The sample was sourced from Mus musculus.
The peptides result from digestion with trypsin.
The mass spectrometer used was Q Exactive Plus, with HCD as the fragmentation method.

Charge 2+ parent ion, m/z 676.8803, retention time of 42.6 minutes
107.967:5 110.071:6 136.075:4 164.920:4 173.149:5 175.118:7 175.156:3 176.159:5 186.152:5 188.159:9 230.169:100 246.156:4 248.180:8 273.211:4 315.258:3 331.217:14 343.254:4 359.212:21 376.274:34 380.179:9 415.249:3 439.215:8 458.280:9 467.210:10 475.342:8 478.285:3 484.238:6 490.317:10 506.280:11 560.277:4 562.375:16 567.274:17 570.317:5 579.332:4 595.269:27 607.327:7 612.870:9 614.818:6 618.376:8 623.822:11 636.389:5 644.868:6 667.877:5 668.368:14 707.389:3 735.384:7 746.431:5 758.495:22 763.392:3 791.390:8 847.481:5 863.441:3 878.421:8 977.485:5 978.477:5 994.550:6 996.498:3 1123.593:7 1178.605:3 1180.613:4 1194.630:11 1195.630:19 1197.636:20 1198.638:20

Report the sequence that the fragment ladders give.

The precursor is at m/z 676.8803, its charge is 2+, and its neutral mass is 1351.746 Da.

y series | from C-terminus | start H2O + H+ (19.018):
y1 376.274: +357.256 = K(+229.16)
y2 490.317: +114.043 = N
y3 618.376: +128.059 = Q
y4 746.431: +128.055 = Q
y5 847.481: +101.050 = T
y6 994.550: +147.069 = F
Step from the final y ion to the whole peptide (MH+): 358.20 = E with the terminal +229.16

b fragments, read from the N-terminus, starting with one proton (1.007):
b1 359.212: +358.205 = E with the terminal +229.16
b2 506.280: +147.068 = F
b3 607.327: +101.047 = T
b4 735.384: +128.057 = Q
b5 863.441: +128.057 = Q
b6 977.485: +114.044 = N
Remaining mass between the last b ion and MH+ - H2O: 357.26 = K(+229.16)

Matched to (+229.16)-EFTQQNK(+229.16), 1351.750 Da calc.

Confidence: very strong, 99%
Peak assignments:
y1	376.27
y2	490.32
y3	618.38
y4	746.43
y5	847.48
y6	994.55
b1	359.21
b2	506.28
b3	607.33
b4	735.38
b5	863.44
b6	977.49
a1	331.22
a2	478.29
a3	579.33
a4	707.39
prec-18^2+	667.88
prec-17^2+	668.37
whole tag	230.17